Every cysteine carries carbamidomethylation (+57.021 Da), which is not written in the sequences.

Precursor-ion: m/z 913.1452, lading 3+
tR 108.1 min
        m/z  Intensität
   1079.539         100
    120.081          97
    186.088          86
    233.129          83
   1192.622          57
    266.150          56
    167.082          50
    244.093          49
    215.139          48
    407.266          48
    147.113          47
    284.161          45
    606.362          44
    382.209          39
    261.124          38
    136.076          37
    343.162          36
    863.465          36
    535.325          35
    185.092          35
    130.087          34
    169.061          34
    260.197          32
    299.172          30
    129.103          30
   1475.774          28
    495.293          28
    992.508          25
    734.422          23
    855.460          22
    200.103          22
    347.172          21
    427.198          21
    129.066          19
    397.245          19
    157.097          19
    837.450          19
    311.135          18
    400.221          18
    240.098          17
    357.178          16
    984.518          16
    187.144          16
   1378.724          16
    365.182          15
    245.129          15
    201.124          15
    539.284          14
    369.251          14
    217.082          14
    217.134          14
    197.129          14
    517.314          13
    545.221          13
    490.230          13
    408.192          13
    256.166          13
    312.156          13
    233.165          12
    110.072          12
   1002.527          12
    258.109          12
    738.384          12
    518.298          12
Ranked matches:
1. GQLTIDQVFPYPSVLSEEQAQFLK | near certain
Formula: C126H193N29O39
Calculated mass: 2736.4010 Da
Error: +4.6 ppm
Matched intensity: 91%
Bond coverage: 17 of 23
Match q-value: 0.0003
Protein: Very long-chain specific acyl-CoA dehydrogenase, mitochondrial (Acadvl, P50544)
Protein positions: 81-104
Taxon: Mus musculus
Order not shown by the fragments: G1-Q2, I5-V8, P10-Y11, S13-V14
Fragment ions:
1079.539 → y9
120.081 → F immonium
186.088 → b2
233.129 → int(PY-CO)
1192.622 → y10
266.150 → int(PSV-H2O)
167.082 → int(PS-H2O)
244.093 → int(DQ)
215.139 → int(LT)
407.266 → y3
147.113 → y1
284.161 → int(PSV)
606.362 → y5
382.209 → b4-H2O
261.124 → int(PY)
136.076 → Y immonium
343.162 → int(DQV)
863.465 → y7
535.325 → y4
185.092 → int(PS)
130.087 → y1-NH3
169.061 → b2-NH3
260.197 → y2
299.172 → b3
129.103 → y1-H2O
1475.774 → y13
495.293 → b5-H2O
992.508 → y8
734.422 → y6
855.460 → b8
200.103 → int(QA)
347.172 → int(AQF)
397.245 → int(PSVL)
157.097 → int(PS-CO)
837.450 → b8-H2O
400.221 → b4
240.098 → int(EQ-H2O)
357.178 → int(IDQ)
984.518 → b9-H2O
187.144 → int(LT-CO)
1378.724 → y12
245.129 → int(FP)
201.124 → int(LS)
217.082 → int(SE)
217.134 → int(FP-CO)
197.129 → int(LT-H2O)
517.314 → y4-H2O
490.230 → int(DQVF)
408.192 → int(FPY)
1002.527 → b9
258.109 → int(EQ)
518.298 → y4-NH3

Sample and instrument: Taxonomy: Mus musculus. The sample: strain: C57BL/6J; material: isolated lung alveolar type 2 cells; genotype: wild type (WT/CreERT). Digested with trypsin. Measured on Q Exactive HF (HCD).